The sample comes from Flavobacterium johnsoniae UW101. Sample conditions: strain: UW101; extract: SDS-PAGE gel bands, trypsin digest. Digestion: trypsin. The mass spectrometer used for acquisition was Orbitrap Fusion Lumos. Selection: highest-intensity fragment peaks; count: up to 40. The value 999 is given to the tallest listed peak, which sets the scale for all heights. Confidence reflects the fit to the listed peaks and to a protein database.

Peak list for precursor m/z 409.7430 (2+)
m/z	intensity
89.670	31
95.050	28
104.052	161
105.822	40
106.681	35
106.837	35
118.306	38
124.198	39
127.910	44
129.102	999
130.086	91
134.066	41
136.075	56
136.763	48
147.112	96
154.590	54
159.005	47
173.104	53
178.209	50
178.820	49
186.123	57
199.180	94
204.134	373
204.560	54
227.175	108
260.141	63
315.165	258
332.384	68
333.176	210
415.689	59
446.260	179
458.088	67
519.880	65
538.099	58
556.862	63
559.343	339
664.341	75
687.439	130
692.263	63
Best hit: MKLLEGK [confident, 99%]
Mods: none | Molecular formula: C36H67N9O10S | Monoisotopic mass: 817.4732 Da | Matched intensity: 71% | Cleavages seen: 6 of 6 | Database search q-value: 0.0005 | Observed mass: 817.471 Da | Order not shown by the fragments: none
Peak identities: imm(M) 104.052, y1-H2O 129.102, y1-NH3 130.086, y1 147.112, y2-H2O 186.123, int(LL-CO) 199.180, y2 204.134, int(LL) 227.175, b2 260.141, y3-H2O 315.165, y3 333.176, y4 446.260, y5 559.343, y6 687.439